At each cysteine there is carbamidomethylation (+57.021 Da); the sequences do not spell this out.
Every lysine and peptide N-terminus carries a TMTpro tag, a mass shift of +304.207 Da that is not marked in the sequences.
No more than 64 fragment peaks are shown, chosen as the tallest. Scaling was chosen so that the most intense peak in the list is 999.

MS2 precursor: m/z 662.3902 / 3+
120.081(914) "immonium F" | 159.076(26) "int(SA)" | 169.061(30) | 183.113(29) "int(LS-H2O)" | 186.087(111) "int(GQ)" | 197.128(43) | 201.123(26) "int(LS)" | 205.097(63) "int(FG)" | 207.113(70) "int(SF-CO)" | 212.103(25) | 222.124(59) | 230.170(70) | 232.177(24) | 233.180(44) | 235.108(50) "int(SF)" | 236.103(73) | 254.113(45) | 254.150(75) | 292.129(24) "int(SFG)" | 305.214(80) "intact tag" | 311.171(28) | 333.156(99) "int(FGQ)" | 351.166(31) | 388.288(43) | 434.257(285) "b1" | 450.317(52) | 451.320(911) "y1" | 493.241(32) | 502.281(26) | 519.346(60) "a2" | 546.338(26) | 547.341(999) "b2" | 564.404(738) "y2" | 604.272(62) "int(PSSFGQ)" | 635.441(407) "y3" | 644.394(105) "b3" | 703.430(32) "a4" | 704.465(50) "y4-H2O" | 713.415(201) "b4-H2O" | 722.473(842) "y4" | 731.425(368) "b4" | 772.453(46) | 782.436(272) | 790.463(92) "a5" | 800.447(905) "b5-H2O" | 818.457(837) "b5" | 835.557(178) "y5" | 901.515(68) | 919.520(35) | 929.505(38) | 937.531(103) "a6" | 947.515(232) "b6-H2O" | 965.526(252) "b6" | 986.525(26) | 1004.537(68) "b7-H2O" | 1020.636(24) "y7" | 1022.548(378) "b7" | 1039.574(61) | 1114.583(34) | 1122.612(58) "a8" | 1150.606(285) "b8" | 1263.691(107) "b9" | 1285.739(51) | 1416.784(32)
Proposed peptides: {"ELPSSFGQLSALK": 0.99}
Modifications: only the fixed ones | Monoisotopic mass: 1984.1490 Da | Precursor mass error: -0.1 ppm | Bonds covered: 12 of 12 | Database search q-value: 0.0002 | From protein: Leucine-rich repeat-containing protein 57 (Lrrc57, Q5FVI3) | Species: Rattus norvegicus | Order taken from the database: none

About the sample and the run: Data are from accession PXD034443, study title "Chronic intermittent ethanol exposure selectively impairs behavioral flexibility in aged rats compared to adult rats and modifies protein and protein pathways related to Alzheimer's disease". Derived from Rattus norvegicus. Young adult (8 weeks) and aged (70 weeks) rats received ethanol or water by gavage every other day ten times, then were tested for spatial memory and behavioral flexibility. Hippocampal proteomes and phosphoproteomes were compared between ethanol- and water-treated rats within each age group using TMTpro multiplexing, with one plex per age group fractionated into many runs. Experimental condition: material: hippocampus; time: aged (70 weeks old at start); tmt mix: ethanol gavage and water gavage rats; fraction: 12. Protease for the digest: trypsin. Measured on Q Exactive HF.